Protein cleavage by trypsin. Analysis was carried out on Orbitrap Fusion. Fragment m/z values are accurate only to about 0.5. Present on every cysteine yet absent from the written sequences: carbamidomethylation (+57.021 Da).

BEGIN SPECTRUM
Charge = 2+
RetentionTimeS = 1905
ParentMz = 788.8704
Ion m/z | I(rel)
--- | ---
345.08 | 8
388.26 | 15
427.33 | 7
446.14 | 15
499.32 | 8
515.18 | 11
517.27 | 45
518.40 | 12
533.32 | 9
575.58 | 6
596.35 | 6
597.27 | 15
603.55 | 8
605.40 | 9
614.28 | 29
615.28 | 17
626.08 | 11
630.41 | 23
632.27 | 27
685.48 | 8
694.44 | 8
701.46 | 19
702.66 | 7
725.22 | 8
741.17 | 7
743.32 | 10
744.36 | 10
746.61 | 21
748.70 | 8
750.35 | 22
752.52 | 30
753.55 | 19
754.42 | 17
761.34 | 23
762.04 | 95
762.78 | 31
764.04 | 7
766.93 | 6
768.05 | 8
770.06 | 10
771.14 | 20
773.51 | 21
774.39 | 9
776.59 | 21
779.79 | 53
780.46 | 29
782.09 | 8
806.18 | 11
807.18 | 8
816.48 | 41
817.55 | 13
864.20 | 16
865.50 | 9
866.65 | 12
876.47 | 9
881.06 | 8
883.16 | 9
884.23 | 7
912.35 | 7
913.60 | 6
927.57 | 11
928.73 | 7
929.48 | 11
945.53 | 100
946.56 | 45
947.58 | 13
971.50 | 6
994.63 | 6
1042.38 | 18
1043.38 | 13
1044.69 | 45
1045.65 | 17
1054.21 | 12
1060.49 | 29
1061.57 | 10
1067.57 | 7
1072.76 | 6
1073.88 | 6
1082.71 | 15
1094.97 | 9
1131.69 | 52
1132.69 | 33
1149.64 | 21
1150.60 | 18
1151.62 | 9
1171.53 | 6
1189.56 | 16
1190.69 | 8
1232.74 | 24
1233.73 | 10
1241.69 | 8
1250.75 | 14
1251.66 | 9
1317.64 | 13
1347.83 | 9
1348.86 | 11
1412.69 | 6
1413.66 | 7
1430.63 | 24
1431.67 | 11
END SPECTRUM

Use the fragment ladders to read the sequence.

The neutral mass calculated from the precursor m/z 788.8704 and charge 2+ is 1575.726 Da.

y ions in order from the C-terminus, measured from water plus a proton (19.018):
y ion 388.26: +369.24 = a gap that this step does not resolve
y ion 517.27: +129.01 = E
y ion 630.41: +113.14 = L/I
y ion 701.46: +71.05 = A
y ion 816.48: +115.02 = D
y ion 945.53: +129.05 = E
y ion 1044.69: +99.16 = V
y ion 1131.69: +87.00 = S
y ion 1232.74: +101.05 = T
y ion 1347.83: +115.09 = D
Going from the last y ion to the whole peptide (MH+): 228.90 = a gap that fits D + N, or K/Q + T (order open)

From a start of one proton (1.007), the b ions read from the N-terminal end:
b ion 345.08: +344.07 = a gap that this step does not resolve
b ion 446.14: +101.06 = T
b ion 533.32: +87.18 = S
b ion 632.27: +98.95 = V
b ion 761.34: +129.07 = E
b ion 876.47: +115.13 = D
b ion 1060.49: +184.02 = a gap that fits A + L/I, or P + S (order open)
b ion 1189.56: +129.07 = E
b ion 1317.64: +128.08 = K/Q
b ion 1430.63: +112.99 = L/I
From the final b ion to the whole peptide (MH+ minus water): 128.09 = K/Q

These steps get as far as <228.90>DTSVEDALE(K/Q)L(K/Q), leaving the gaps open. L is written for L/I.

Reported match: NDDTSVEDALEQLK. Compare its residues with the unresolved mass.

ND weighs 229.070, for the gap of 228.90.
Calculated mass 1575.726 Da; observed 1575.726 Da.

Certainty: almost certain
Fragment ions: b3+ 345.08 | y3+ 388.26 | b4+ 446.14 | y4-H2O+ 499.32 | b5-H2O+ 515.18 | y4+ 517.27 | y4+ 13C 518.40 | b5+ 533.32 | b6-H2O+ 614.28 | y5+ 630.41 | b6+ 632.27 | y6+ 701.46 | b7-H2O+ 743.32 | b7+ 761.34 | prec-H2O++ 779.79 | y7+ 816.48 | y7+ 13C 817.55 | b8+ 876.47 | y8-H2O+ 927.57 | y8-H2O+ 13C 928.73 | b9-H2O+ 929.48 | y8+ 945.53 | y8+ 13C 946.56 | b10-H2O+ 1042.38 | b10-H2O+ 13C 1043.38 | y9+ 1044.69 | y9+ 13C 1045.65 | b10+ 1060.49 | b10+ 13C 1061.57 | y10+ 1131.69 | y10+ 13C 1132.69 | b11-H2O+ 1171.53 | b11+ 1189.56 | b11+ 13C 1190.69 | y11+ 1232.74 | y11+ 13C 1233.73 | b12+ 1317.64 | y12+ 1347.83 | b13-H2O+ 1412.69 | b13-NH3+ 1413.66 | b13+ 1430.63 | b13+ 13C 1431.67